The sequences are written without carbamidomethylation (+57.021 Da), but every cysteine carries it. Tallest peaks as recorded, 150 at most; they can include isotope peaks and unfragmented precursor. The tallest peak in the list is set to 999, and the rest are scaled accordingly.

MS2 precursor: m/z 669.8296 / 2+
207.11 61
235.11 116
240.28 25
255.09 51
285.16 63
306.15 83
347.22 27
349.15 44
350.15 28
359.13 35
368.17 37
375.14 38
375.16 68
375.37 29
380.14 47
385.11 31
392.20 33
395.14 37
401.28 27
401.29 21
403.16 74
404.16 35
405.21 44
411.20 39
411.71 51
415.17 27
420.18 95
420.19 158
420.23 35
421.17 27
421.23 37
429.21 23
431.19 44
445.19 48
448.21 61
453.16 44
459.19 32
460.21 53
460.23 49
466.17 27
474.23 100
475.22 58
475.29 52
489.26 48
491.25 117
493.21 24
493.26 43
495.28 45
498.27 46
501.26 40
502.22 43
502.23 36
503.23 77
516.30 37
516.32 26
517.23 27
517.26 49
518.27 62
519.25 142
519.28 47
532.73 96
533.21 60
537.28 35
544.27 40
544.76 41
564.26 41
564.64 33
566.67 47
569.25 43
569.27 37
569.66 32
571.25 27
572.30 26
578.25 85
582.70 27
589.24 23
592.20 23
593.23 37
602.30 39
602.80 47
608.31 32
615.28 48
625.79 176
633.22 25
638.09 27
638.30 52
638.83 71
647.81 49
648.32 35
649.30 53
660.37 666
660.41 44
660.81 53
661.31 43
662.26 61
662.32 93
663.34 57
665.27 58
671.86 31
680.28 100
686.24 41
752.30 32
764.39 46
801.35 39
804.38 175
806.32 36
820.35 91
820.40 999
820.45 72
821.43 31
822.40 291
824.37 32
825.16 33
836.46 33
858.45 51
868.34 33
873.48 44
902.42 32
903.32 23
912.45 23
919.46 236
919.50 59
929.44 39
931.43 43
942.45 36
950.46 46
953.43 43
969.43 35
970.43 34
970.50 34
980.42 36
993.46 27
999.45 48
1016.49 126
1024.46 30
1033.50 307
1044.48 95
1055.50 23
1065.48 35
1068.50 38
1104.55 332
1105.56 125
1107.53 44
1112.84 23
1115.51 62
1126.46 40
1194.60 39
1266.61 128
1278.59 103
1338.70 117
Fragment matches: 401.29 is y3, 516.32 is y4, 660.37 is y6, 820.40 is y7, 919.46 is y8, 460.23 is y8++, 1033.50 is y9, 517.26 is y9++, 1104.55 is y10, 235.11 is b2, 306.15 is b3, 420.19 is b4, 519.25 is b5, 1016.49 is y9-NH3, 544.27 is y10-NH3++, 625.79 is y11-NH3++, 403.16 is b4-NH3, 502.23 is b5-NH3, 662.26 is b6-NH3, 806.32 is b8-NH3, 207.11 is a2, 660.81 is parent-H2O++, 285.16 is internal ANV, 404.16 is internal VCGS, 661.31 is parent-H2O++ iso1, 1105.56 is y10 iso1
Possible peptides:
- AYANVCGSDLIR (0.90)
Mass error: +3.6 ppm; Share of listed intensity explained: 40%; Bonds covered: 7 of 11; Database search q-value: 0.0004; Protein match: Circularly permuted ATP-grasp type 2 protein (CCNA_01674, A0A0H3C758); Residues: 158-169; Species: Caulobacter vibrioides

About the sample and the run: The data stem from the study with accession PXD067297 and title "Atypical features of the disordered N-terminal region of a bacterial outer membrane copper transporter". The sample is from Caulobacter vibrioides NA1000. Sample conditions: strain: NA1000; medium: PYE. The digesting enzyme was trypsin. Source instrument: timsTOF Pro.